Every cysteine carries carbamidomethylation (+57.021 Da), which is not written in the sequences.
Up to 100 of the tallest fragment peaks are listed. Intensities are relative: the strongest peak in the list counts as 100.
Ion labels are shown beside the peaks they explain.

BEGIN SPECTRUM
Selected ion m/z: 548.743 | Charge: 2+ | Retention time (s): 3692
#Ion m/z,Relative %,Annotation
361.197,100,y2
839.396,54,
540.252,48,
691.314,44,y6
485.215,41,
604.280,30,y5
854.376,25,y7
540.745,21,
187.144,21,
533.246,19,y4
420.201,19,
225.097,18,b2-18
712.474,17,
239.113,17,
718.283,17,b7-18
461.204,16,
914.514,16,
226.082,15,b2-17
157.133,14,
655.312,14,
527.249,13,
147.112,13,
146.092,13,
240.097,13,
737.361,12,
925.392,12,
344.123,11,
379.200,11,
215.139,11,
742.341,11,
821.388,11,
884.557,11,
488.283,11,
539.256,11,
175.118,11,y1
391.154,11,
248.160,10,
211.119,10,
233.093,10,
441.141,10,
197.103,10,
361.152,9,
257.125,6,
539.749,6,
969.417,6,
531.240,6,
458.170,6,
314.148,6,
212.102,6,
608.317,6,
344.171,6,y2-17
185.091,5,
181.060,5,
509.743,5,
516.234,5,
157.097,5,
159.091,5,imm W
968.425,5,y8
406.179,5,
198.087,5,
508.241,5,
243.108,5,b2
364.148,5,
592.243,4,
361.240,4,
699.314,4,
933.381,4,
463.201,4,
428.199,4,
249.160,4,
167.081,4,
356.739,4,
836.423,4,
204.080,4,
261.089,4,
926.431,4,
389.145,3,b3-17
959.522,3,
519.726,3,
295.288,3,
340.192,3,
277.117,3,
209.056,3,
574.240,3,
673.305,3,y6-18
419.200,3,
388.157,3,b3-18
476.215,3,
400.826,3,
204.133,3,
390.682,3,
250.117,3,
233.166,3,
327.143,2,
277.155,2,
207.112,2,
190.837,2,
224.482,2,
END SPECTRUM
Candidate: QNYSAGDWR (confidence 99%)
Calculated monoisotopic mass: 1095.4734 Da
Matched intensity: 30%
Cleavages seen: 7 of 8
Protein: DUF2914 domain-containing protein (B9G79_15135, A0A1Z3NBE8)
Position in protein: 321-329
Measured neutral mass: 1095.471 Da
Order taken from the database: G6-D7
Probably co-isolated: QQPSFEMTK, 2+, precursor 548.26. Ions: y1 147.112, y2 248.160, b2 257.125, y3 379.200, y4 508.241, y5 655.312, y6 742.341, y7 839.396

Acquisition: Sample conditions: organism: Bdellovibrio bacteriovorus; material: cells; extract: whole cell extract; method: Q Exactive, HCD, 120 min gradient. The peptides result from digestion with trypsin. The experiment used HCD for fragmentation.